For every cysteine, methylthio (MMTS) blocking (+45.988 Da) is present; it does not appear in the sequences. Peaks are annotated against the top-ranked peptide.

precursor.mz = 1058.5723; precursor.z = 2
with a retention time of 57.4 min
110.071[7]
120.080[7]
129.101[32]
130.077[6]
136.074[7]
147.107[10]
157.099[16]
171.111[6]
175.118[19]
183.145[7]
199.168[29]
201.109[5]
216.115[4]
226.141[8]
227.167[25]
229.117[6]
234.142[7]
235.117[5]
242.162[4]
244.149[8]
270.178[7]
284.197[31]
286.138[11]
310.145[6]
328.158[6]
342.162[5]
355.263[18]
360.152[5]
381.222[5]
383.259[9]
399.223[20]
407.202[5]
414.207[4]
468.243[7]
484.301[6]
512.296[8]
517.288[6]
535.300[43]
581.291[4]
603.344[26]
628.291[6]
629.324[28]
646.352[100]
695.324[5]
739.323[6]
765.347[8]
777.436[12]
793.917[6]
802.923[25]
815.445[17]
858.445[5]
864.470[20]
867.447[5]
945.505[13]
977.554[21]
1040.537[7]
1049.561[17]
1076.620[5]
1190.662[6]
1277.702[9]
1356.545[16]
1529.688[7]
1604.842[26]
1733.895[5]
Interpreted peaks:
* 381.22 = y(3)
* 535.30 = y(5)
* 777.44 = y(8)
* 864.47 = y(9)
* 977.55 = y(10)
* 1076.62 = y(11)
* 1190.66 = y(12)
* 1277.70 = y(13)
* 1604.84 = y(16)
* 802.92 = y(16)^2+
* 1733.90 = y(17)
* 867.45 = y(17)^2+
* 284.20 = b(3)
* 1040.54 = b(10)
* 129.10 = y(1)-H2O
* 793.92 = y(16)-H2O^2+
* 858.45 = y(17)-H2O^2+
* 1049.56 = parent-H2O^2+
* 286.14 = internal GVE
* 399.22 = internal IGVE
* 628.29 = internal PTESNV
* 110.07 = imm. H
Peptide: IIGVEPTESNVLSGGKPGPHK - 99%
PTMs: none
Monoisotopic mass: 2115.1324 Da
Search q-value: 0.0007
Precursor neutral mass: 2115.130 Da
Residues whose order the peaks leave open: I1-G3, P6-E8, G14-K16, P17-G18, P19-K21

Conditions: The sample was taken from Solanum tuberosum. Lyophilized tuber tissue solubilized in ammonium bicarbonate/SDS, acetone precipitated, Lys-C and trypsin digested; nanoACQUITY BEH C18 nano-LC (5-35% acetonitrile, 180 min) coupled to Q Exactive, data-dependent MS/MS. Experimental condition: material: tuber tissue. The digest was prepared with trypsin. The instrument was Q Exactive.